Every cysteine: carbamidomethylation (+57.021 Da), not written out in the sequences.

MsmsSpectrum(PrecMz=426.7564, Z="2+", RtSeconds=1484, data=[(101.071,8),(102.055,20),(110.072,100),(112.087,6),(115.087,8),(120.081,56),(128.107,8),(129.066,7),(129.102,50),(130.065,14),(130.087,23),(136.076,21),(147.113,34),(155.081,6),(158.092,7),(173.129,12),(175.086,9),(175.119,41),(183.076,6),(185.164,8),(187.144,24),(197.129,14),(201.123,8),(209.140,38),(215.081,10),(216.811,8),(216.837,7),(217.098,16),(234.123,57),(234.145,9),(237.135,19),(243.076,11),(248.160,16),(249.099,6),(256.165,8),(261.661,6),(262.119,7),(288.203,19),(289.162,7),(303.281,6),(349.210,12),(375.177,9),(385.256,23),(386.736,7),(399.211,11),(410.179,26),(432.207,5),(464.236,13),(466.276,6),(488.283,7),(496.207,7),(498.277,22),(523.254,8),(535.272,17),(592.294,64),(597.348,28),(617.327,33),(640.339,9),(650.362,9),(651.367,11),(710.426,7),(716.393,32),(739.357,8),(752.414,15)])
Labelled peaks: {"175.119": "y(1)", "399.211": "y(3)", "498.277": "y(4)", "597.348": "y(5)", "710.426": "y(6)", "256.165": "b(3)", "158.092": "y(1)-NH3", "115.087": "a(2)", "110.072": "imm(H)", "112.087": "imm(R-NH3)"}
What it could be:
#1 AAIVVHSR (firm)
Modifications: none; Mass error: +0.6 ppm; Bonds covered: 5 of 7; Observed mass: 851.498 Da; Order not fixed by the main ion series: H6-S7

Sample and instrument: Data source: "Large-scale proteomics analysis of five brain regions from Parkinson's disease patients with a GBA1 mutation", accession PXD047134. The biological source of the sample is Homo sapiens. Non-targeted proteomics of post-mortem brain tissue from Parkinson's disease patients with a GBA1 mutation, idiopathic Parkinson's disease patients and matched controls. The study asks how protein levels and pathways differ between these groups across five brain regions. Sample conditions: material: brain tissue; clinical group: idiopathic Parkinson's disease. Protease for the digest: trypsin. Tandem mass spectra were obtained on Q Exactive HF by means of HCD fragmentation.